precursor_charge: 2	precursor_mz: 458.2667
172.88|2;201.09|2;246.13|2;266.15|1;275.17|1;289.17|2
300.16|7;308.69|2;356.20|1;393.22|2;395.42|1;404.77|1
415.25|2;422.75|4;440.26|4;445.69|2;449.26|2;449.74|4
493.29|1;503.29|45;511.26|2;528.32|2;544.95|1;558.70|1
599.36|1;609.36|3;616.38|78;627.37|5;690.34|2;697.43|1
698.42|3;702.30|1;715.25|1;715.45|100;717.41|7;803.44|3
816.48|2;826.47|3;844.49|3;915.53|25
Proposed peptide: AEVLK(hib)NR
Probability: 0.80
Close rivals: AEVIK(hib)NR (0.10)
Neutral mass: 914.519 Da
Peaks accounted for, assuming the first: 201.09 b2 | 289.17 y2 | 300.16 b3 | 308.69 y4(2+) | 422.75 y6(2+) | 449.26 parent-18(2+) | 503.29 y3 | 599.36 y4-17 | 609.36 b5-18 | 616.38 y4 | 627.37 b5 | 698.42 y5-17 | 715.45 y5 | 826.47 y6-18 | 844.49 y6 | 915.53 parent

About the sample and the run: The biological material was derived from Mus musculus. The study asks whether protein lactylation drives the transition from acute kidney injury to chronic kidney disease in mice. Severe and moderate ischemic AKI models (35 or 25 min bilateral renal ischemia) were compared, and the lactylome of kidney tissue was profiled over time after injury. Experimental condition: material: kidney. Digestion protease: trypsin. Spectra from timsTOF Pro. Fragments with a clear isotope pattern were recalculated as singly charged ions.